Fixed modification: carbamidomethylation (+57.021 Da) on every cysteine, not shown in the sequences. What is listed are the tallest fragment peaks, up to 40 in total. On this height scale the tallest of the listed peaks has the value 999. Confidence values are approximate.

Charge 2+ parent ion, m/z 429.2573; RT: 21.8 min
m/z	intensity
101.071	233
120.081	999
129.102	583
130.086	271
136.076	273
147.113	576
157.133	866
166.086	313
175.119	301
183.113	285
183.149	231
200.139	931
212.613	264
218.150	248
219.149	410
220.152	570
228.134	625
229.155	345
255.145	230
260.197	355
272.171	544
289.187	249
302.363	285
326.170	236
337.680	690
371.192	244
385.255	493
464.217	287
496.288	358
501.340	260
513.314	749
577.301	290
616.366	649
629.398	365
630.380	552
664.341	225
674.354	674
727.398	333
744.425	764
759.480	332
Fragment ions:
y1 +K 147.113
y2 +A 218.150
y3 +A 289.187
y5 +IV 501.340
y6 +D 616.366
y1-H2O 129.102
y1-NH3 130.086
y2-H2O 200.139
a2 101.071
Rank 1: AGLDIVAAK (fairly high)
Elemental formula: C38H68N10O12; Error: -2.1 ppm; Intensity explained: 23%; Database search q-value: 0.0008; Protein: Nucleoside diphosphate kinase (ndk, Q5ZV92); Location: 30-38; Neutral mass: 856.500 Da

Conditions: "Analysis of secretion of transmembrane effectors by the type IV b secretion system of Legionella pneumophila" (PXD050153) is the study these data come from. The sample was prepared from Legionella pneumophila. Proteins were subjected to digestion with trypsin. Fragmentation: HCD; instrument: Q Exactive.